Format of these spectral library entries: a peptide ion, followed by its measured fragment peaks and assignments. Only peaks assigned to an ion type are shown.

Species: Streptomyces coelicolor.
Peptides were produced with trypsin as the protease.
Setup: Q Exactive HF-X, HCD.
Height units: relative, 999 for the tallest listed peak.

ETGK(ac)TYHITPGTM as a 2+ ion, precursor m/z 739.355
102.055/59 "a1"
104.053/156 "immonium M"
110.071/485 "immonium H"
126.091/999 "immonium K(ac)-NH3"
127.086/249 "int. PG-CO"
136.076/204 "immonium Y"
143.118/68 "immonium K(ac)"
150.058/486 "y1"
155.081/261 "int. PG"
159.077/99 "int. TG"
171.112/48 "int. TP-CO"
199.107/47 "int. TP"
200.139/69 "int. GK(ac)-CO"
203.102/142 "a2"
213.086/95 "b2-H2O"
228.134/178 "int. GK(ac)"
231.097/61 "b2"
233.095/187 "y2-H2O"
238.118/106 "int. TPG-H2O"
251.105/436 "y2"
251.150/64 "int. HI"
256.129/478 "int. TPG"
290.116/148 "y3-H2O"
301.128/64 "int. YH"
308.128/46 "y3"
311.171/48 "int. TGK(ac)-H2O"
329.181/75 "int. TGK(ac)"
352.200/97 "int. HIT"
387.169/519 "y4-H2O"
402.178/123 "int. TYH"
405.179/650 "y4"
440.210/131 "b4-H2O"
441.194/79 "b4-NH3"
506.225/85 "y5"
515.261/136 "int. TYHI"
541.264/82 "b5-H2O"
722.338/73 "b6"
841.380/276 "b7-H2O"
859.395/166 "b7"
944.486/62 "a8"
954.465/159 "b8-H2O"
972.474/163 "b8"
1055.518/271 "b9-H2O"
1073.525/188 "b9"
1209.583/49 "b11-H2O"
Confidence: almost certain, 99%